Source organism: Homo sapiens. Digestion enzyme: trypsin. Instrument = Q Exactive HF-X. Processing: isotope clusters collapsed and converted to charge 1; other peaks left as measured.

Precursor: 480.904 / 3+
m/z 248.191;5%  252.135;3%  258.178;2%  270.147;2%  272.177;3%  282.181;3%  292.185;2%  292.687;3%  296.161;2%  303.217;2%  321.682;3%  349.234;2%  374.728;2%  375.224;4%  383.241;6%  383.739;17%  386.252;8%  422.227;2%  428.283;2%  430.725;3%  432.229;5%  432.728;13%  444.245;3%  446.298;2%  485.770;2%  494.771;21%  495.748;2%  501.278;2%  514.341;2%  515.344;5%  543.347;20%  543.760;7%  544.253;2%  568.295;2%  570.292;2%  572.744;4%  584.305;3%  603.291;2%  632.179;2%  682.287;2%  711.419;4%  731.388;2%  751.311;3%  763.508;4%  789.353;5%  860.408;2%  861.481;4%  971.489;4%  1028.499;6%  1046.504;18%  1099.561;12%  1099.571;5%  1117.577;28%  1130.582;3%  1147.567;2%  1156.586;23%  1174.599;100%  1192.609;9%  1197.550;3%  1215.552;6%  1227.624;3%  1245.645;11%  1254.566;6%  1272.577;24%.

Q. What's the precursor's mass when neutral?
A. That works out to 1439.690 Da: (m/z − 1.00728) × 3.

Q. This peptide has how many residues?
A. Its length is 13 residues.

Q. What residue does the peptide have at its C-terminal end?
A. K = lysine.

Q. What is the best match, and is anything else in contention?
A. K[Label:2H(4)]GNS[Phospho]PNSEPPTPK[Label:2H(4)]
Probability: 98%
Close rivals: none

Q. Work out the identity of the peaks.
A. y2 248.191, y5^2 272.177, y3 349.234, y4-18 428.283, y4 446.298, y9^2 485.770, y5 543.347, b6-98 584.305, b6 682.287, b7-18 751.311, b12-98 1192.609, b12-18 1272.577

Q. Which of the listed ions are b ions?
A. b6.

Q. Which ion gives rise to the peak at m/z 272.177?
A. m/z 272.177 is identified as y5^2, representing the last 5 residues (PPTPK), charge 2+.